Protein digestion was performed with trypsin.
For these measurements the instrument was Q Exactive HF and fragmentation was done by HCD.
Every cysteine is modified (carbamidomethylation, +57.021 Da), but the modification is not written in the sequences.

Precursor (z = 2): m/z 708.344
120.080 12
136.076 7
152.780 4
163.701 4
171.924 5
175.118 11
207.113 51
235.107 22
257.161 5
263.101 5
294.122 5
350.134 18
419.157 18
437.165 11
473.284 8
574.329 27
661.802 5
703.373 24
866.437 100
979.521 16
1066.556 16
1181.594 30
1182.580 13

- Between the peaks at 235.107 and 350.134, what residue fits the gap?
  Subtraction gives 115.027, which matches the residue mass of aspartate (D) (115.027).

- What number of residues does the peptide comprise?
  12 residues.

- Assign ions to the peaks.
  {"175.118": "y1 +R", "473.284": "y4 +AQV", "574.329": "y5 +T", "703.373": "y6 +E", "866.437": "y7 +Y", "979.521": "y8 +I", "1066.556": "y9 +S", "1181.594": "y10 +D", "235.107": "b2 +SF", "350.134": "b3 +D", "437.165": "b4 +S", "257.161": "y2-NH3", "419.157": "b4-H2O", "207.113": "a2", "263.101": "internal FD", "120.080": "Imm-F", "136.076": "Imm-Y"}

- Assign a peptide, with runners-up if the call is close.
  SFDSIYETAQVR
Reliability: near certain
Other possibilities: nothing close

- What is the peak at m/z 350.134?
  m/z 350.134 is due to b3, that is, the first 3 residues (SFD), charge 1+.

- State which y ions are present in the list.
  y1, y4, y5, y6, y7, y8, y9 and y10.

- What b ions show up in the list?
  b2, b3 and b4.